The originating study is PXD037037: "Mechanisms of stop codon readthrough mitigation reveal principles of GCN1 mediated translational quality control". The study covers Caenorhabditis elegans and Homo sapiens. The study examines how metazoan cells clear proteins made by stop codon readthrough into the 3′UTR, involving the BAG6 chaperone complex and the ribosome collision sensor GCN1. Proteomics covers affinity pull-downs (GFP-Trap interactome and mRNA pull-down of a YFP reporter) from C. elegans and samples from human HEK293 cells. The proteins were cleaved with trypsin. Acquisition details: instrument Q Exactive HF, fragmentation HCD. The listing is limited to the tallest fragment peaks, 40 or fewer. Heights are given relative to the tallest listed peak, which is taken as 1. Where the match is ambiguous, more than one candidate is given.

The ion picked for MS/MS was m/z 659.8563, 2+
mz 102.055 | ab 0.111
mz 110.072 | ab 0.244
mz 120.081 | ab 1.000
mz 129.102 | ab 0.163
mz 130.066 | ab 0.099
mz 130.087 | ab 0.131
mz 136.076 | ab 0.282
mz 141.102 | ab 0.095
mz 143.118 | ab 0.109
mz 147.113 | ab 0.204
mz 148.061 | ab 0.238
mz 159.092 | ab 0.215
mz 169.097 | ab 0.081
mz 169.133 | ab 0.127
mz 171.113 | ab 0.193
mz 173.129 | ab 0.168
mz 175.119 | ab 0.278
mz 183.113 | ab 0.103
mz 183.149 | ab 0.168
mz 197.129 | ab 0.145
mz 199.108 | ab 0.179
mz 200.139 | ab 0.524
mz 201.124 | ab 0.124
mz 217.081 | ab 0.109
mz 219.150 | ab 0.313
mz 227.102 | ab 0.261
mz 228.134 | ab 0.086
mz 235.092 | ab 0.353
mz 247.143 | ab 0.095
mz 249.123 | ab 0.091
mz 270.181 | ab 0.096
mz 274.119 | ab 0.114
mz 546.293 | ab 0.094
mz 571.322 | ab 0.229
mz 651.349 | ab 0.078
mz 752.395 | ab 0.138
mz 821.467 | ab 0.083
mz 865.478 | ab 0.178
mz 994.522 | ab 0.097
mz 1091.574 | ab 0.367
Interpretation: NIPELTSEFLR [confident, 99%]
Modified residues: none | Formula: C59H95N15O19 | Intensity explained: 38% | Cleavages seen: 6 of 10
Labelled peaks: E immonium = 102.055; F immonium = 120.081; y1 = 175.119; a2 = 200.139; b2 = 228.134; y9(2+) = 546.293; y5 = 651.349; y6 = 752.395; y7 = 865.478; y8 = 994.522; y9 = 1091.574